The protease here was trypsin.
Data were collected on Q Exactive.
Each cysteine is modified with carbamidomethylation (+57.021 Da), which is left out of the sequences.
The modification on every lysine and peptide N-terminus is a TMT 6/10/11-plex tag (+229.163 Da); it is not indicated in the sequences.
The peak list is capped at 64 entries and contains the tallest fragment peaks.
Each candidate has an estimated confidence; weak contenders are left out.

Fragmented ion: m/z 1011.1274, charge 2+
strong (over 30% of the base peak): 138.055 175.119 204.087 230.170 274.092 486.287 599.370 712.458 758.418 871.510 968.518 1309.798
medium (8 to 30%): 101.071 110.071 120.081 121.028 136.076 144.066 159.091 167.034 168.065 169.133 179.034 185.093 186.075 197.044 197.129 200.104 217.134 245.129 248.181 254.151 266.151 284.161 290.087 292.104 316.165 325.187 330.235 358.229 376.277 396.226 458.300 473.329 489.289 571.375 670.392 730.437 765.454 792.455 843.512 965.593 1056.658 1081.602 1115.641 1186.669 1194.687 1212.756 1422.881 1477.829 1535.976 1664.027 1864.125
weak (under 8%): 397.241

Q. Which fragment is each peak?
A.
  101.07 Q immonium
  120.08 F immonium
  175.12 y1
  230.17 tag ion
  254.15 internal-PGV
  330.24 a1
  358.23 b1
  486.29 b2
  571.38 a3
  599.37 b3
  670.39 internal-PFLLQA
  712.46 b4
  965.59 b7
  1056.66 y9
  1212.76 y11
  1309.80 y12
  1422.88 y13
  1535.98 y14
  1664.03 y15

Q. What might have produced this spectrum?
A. QQLIPGVPFLLQALVR (almost certain)

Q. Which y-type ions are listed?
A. y1, y9, y11, y12, y13, y14 and y15.

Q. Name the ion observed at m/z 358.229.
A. m/z 358.229 is b1: the first residue (Q), charge 1+.

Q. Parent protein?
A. Complement C4 (C4, P01030), residues 375 to 390 (other genes whose proteins hold it: 1).